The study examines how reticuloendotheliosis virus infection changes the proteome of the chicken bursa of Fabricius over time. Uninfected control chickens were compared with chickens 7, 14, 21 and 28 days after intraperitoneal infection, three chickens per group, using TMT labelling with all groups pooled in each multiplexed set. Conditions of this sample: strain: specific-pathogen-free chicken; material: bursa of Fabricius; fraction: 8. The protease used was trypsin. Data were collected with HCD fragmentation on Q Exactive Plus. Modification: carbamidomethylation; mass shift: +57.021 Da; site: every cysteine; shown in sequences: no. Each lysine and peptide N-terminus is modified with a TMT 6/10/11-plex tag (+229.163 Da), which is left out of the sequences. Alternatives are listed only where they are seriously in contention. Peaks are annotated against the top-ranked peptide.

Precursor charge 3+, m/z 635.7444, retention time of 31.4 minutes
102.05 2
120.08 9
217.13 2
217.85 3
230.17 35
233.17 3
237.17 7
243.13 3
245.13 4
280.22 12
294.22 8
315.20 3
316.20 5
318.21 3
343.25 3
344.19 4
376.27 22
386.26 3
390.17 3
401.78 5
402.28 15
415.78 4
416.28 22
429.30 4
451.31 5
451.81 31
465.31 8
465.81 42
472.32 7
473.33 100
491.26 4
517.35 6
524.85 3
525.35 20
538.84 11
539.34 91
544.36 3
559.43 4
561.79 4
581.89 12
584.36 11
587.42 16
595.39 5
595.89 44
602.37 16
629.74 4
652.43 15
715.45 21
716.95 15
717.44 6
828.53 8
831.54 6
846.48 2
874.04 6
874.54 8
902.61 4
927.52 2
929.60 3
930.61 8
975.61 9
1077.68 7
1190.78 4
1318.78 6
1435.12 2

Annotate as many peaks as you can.
y1 376.27
y2 473.33
y2++ 237.17
y3 602.37
y4 715.45
y5 828.53
y6 975.61
y9 1318.78
b1 587.42
b1++ 294.22
b3 831.54
b3++ 416.28
b4 930.61
b4++ 465.81
b5 1077.68
b5++ 539.34
b6 1190.78
b6++ 595.89
b7++ 652.43
b8++ 716.95
y3-H2O 584.36
a1 559.43
precursor-H2O+++ 629.74
internal PF-CO 217.13
internal LE 243.13
internal PF 245.13
internal PFV 344.19
internal PFVF 491.26
imm(E) 102.05
imm(F) 120.08
tag ion 230.17

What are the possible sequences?
KPFVFILEPK (prob. 99%)

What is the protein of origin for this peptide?
1-phosphatidylinositol 4,5-bisphosphate phosphodiesterase gamma (PLCG2, A0A8V0XNI4), residues 923 to 932.

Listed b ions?
b1, b3, b4, b5, b6, b7 and b8.

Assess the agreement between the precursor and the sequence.
The error is +0.3 ppm relative to the theoretical m/z of 635.7442.

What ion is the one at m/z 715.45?
The peak at m/z 715.45 belongs to y4, i.e. the last 4 residues (LEPK), charge 1+.